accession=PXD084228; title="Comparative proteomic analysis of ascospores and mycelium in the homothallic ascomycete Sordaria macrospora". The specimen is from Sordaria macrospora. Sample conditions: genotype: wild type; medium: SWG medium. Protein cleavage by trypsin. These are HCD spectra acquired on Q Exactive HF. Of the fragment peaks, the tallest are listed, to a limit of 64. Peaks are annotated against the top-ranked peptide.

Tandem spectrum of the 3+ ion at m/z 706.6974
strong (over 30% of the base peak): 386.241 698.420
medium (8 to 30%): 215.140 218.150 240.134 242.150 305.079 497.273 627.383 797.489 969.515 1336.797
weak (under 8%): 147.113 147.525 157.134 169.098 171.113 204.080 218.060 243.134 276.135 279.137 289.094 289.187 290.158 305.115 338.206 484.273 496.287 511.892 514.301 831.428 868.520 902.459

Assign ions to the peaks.
386.241: y4
698.420: y7
797.489: y8
242.150: internal LQ
218.150: y2
627.383: y6
497.273: y5-NH3
240.134: internal PAA
215.140: a2
868.520: y9
831.428: b7
169.098: internal PA
902.459: b8
514.301: y5
289.187: y3
338.206: b3-H2O
243.134: b2
147.113: y1
218.060: internal GC[Carbamidomethyl]
276.135: internal QF
484.273: b4
171.113: internal AV

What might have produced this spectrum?
1) ELLQFAEAMGC[Carbamidomethyl]AVALQPAAK (0.99)

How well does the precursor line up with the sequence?
The m/z should be 706.6956 in theory, so the error is +2.6 ppm.

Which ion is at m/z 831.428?
Ion b7 is the peak at m/z 831.428: the first 7 residues (ELLQFAE), charge 1+.

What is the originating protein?
Pyruvate decarboxylase (SMACR_03633, A0A8S9A2M8), residues 78 to 97.